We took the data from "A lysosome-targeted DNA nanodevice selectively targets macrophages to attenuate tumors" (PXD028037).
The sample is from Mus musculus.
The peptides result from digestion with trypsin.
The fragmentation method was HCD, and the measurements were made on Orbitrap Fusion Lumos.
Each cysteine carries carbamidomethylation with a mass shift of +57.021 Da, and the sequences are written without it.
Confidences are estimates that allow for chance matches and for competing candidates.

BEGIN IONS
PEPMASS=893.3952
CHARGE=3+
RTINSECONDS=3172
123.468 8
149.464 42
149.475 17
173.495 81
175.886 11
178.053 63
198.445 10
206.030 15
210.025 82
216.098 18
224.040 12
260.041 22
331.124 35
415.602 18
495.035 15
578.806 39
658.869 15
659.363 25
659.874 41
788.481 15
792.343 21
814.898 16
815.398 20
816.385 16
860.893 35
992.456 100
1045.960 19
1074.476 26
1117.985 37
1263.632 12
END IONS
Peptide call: SQDLSGPASN[Deamidated]GGVSHTHSYEAQYER
Reliability: fair, 80%
Runners-up: none of these - speculative, 20%
Neutral mass: 2677.164 Da
Assignments:
ion	m/z
y19++	1045.960
y20++	1074.476
y21++	1117.985
b2	216.098
b3	331.124